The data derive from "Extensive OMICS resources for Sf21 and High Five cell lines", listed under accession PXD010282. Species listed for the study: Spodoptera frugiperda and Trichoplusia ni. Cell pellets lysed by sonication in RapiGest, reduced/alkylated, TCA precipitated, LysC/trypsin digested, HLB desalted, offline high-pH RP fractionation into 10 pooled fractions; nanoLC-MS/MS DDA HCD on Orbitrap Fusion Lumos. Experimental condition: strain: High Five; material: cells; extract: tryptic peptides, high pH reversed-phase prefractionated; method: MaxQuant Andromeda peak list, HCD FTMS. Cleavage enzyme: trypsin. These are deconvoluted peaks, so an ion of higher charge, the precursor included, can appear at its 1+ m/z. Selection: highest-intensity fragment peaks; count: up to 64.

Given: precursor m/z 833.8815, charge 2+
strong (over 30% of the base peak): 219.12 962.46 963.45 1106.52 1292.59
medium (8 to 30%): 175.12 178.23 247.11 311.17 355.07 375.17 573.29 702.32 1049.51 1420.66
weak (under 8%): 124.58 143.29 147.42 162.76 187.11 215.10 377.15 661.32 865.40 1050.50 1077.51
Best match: M[Oxidation]VQWGSPTEEVTMR (0.99)
Molecular formula: C70H111N19O24S2
Theoretical neutral mass: 1665.7491 Da
Backbone bonds with an ion: 7 of 13
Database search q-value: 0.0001
From protein: E3 ubiquitin-protein ligase RNF10 (LOC113491708, A0A7E5V8P1)
Protein positions: 251-264
Stretches of unproven order: M1-V2, T8-M13
Assignments: 175.12 y1, 219.12 a2, 247.11 b2, 311.17 b3-CH4SO, 375.17 b3, 702.32 y12-NH3++, 865.40 y7, 962.46 y8, 1049.51 y9, 1106.52 y10, 1292.59 y11, 1420.66 y12